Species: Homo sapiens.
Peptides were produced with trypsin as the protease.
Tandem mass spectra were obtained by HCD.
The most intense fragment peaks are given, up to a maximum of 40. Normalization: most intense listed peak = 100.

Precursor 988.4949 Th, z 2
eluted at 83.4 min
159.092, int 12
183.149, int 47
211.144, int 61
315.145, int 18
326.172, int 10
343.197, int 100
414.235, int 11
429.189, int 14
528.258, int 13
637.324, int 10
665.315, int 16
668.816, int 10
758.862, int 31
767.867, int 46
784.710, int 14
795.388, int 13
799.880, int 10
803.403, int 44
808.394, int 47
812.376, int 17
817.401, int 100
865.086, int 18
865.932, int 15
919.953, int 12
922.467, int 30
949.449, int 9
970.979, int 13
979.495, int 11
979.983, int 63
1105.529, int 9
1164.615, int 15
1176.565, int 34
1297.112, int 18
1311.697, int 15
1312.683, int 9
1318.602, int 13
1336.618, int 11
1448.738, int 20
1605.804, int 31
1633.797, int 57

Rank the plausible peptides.
WQNVHFHRSGSPTVPIN, confident

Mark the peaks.
159.09 immonium W | 183.15 int. PI-28 | 211.14 int. PI | 315.15 b(2) | 326.17 y(3)-17 | 343.20 y(3) | 429.19 b(3) | 528.26 b(4) | 637.32 a(5) | 665.32 b(5) | 668.82 b(11)^2 | 758.86 b(13)-18^2 | 767.87 b(13)^2 | 808.39 b(14)-18^2 | 812.38 b(6) | 817.40 b(14)^2 | 865.93 b(15)^2 | 922.47 b(16)^2 | 949.45 b(7) | 979.50 prec-18^2 | 979.98 prec-17^2 | 1105.53 b(8) | 1164.62 y(11) | 1311.70 y(12) | 1318.60 b(11)-18 | 1336.62 b(11) | 1448.74 y(13) | 1605.80 a(14) | 1633.80 b(14)

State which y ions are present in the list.
y3, y11, y12 and y13.